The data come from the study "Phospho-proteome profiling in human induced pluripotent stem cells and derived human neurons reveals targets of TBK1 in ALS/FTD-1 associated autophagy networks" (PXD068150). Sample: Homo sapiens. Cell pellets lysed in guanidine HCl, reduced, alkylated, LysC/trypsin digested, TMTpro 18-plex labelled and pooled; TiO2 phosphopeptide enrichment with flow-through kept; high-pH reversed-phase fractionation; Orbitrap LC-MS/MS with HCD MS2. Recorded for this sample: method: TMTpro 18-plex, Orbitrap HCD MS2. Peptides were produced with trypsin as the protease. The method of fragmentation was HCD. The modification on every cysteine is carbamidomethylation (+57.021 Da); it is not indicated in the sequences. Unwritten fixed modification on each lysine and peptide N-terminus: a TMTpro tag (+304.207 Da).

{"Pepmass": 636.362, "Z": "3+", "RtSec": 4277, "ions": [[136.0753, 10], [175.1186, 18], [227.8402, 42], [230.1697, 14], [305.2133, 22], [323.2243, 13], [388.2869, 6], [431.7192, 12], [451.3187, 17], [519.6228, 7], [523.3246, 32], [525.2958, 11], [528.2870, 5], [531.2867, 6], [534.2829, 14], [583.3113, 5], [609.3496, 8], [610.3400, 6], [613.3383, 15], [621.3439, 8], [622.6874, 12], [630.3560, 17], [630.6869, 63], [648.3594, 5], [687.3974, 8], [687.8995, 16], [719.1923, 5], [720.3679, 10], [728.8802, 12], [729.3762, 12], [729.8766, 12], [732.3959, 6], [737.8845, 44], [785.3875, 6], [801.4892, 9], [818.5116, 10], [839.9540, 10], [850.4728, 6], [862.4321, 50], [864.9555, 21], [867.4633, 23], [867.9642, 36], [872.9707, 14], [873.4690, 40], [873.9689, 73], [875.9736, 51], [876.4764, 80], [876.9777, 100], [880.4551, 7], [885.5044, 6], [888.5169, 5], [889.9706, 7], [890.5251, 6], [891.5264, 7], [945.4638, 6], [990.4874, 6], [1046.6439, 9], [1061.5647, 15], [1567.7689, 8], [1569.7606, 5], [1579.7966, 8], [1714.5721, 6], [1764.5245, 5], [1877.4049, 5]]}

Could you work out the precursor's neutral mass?
The neutral mass is 1906.064 Da, from (m/z − 1.00728) × 3.

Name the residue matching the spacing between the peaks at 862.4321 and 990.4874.
gap=128.0553; residue=glutamine (Q); residue mass=128.0586

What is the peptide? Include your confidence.
NDRGDQVPNRK
Confidence: firm, 99%
Lower-ranked matches: n/a

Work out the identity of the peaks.
451.3187 [y1], 818.5116 [y4], 523.3246 [y6^2], 609.3496 [y8^2], 687.3974 [y9^2], 534.2829 [b2], 862.4321 [b5], 431.7192 [b5^2], 990.4874 [b6], 728.8802 [b10^2], 801.4892 [y4-NH3], 720.3679 [b10-NH3^2], 630.3560 [parent-H2O^3], 630.6869 [parent-NH3^3], 305.2133 [tag ion], 729.3762 [b10^2 M+1], 729.8766 [b10^2 M+2]

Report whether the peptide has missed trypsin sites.
2, after R3 and R10.

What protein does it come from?
Cell division cycle and apoptosis regulator protein 1 (CCAR1, Q8IX12), residues 305 to 315.

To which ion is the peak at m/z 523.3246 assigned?
The ion y6^2 gives the peak at m/z 523.3246; it corresponds to the last 6 residues (QVPNRK), charge 2+.